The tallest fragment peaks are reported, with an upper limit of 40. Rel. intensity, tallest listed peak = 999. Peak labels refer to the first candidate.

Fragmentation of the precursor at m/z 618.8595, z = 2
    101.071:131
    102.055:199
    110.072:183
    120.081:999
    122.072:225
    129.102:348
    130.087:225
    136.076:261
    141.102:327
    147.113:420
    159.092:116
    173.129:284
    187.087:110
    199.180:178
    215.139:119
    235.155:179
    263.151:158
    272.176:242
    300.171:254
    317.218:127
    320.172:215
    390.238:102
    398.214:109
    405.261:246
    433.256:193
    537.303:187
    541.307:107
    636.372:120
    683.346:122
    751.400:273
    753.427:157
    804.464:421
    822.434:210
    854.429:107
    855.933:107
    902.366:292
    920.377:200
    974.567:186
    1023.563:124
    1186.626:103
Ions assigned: 147.11 -> y1 +K, 541.31 -> y5, 129.10 -> y1-H2O, 130.09 -> y1-NH3, 199.18 -> a2, 102.06 -> imm(E)
Peptide: IICPIGVPEAPK
Conf.: 0.60
Runners-up: LLEQRHAELK, probability 0.05
Precursor neutral mass: 1235.704 Da

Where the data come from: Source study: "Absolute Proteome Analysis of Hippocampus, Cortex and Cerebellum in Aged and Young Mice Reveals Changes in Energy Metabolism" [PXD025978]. The sample was obtained from Mus musculus. Sample details: strain: C57BL/10J; extract: SDS lysate, MED FASP LysC and trypsin digest. The proteins underwent trypsin digestion. The instrument in this experiment was Q Exactive HF; ions were fragmented by HCD.